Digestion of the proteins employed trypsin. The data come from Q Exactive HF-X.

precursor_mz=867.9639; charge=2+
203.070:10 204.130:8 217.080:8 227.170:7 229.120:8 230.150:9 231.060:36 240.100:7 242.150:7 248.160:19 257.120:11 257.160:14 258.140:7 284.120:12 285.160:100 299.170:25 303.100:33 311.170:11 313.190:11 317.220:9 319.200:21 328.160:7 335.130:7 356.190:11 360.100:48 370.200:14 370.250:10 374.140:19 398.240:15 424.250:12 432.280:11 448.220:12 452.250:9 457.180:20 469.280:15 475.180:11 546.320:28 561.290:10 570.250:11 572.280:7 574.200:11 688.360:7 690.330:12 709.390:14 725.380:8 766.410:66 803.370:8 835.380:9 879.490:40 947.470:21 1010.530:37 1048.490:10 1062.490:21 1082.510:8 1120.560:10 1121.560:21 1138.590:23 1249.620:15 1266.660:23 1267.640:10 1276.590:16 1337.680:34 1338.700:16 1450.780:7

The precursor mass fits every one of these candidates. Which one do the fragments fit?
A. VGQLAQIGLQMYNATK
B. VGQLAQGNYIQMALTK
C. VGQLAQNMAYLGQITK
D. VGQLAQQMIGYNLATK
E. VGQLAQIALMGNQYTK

VGQLAQQMIGYNLATK (D). b and y ions matched in the spectrum: 9 for A, 9 for B, 9 for C, 16 for D and 8 for E.

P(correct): 99%
Peak labels: 248.16 (y2 +TK), 319.20 (y3 +A), 432.28 (y4 +L), 546.32 (y5 +N), 709.39 (y6 +Y), 766.41 (y7 +G), 879.49 (y8 +I), 1010.53 (y9 +M), 1138.59 (y10 +Q), 1266.66 (y11 +Q), 1337.68 (y12 +A), 1450.78 (y13 +L), 285.16 (b3 +VGQ), 398.24 (b4 +L), 469.28 (b5 +A), 725.38 (b7 +QQ), 230.15 (y2-H2O), 1120.56 (y10-H2O), 1121.56 (y10-NH3), 561.29 (y10-NH3++), 1249.62 (y11-NH3), 452.25 (b5-NH3), 257.16 (a3), 242.15 (internal QL), 299.17 (internal GQL), 328.16 (internal AQQ), 448.22 (internal IGYN)